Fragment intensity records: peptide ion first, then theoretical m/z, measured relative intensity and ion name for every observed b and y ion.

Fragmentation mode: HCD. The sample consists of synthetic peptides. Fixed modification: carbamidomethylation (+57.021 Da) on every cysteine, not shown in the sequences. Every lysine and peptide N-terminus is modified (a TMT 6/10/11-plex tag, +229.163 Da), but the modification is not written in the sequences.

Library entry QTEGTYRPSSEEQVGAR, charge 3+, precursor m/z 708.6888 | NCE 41
175.12 59 y1
246.16 4 y2
303.18 14 y3
358.23 32 b1
402.25 12 y4
459.28 16 b2
530.30 22 y5
533.28 16 b7^2+
588.32 23 b3
608.31 4 y11^2+
625.32 1 b9^2+
645.34 25 b4
659.35 24 y6
668.84 8 b10^2+
689.84 4 y12^2+
733.36 27 b11^2+
740.36 1 y13^2+
746.39 38 b5
768.87 27 y14^2+
788.39 10 y7
797.88 40 b12^2+
833.40 6 y15^2+
861.91 37 b13^2+
875.42 22 y8
883.92 14 y16^2+
909.45 13 b6
911.44 8 b14^2+
939.96 13 b15^2+
962.45 29 y9
975.47 15 b16^2+
1059.51 100 y10
1594.75 2 b12

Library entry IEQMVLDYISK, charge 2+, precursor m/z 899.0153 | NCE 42
343.25 96 b1
376.28 62 y1
463.31 96 y2
472.30 100 b2
576.39 25 y3
600.36 98 b3
731.40 79 b4
739.46 47 y4
830.46 40 b5
854.48 17 y5
943.55 12 b6
967.57 15 y6
1058.58 52 b7
1066.63 7 y7
1197.68 4 y8
1221.64 10 b8
1325.73 2 y9
1334.72 3 b9
1454.78 2 y10

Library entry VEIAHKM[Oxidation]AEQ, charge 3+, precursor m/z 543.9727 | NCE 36
147.08 32 y1
276.12 5 y2
329.24 12 b1
347.16 2 y3
390.23 53 b5^2+
458.28 56 b2
494.76 9 y6^2+
530.28 3 y7^2+
568.86 68 b6^2+
571.37 52 b3
586.82 2 y8^2+
642.40 100 b4
677.90 5 b8^2+
742.42 6 b9^2+
779.46 8 b5
851.45 6 y5
988.51 2 y6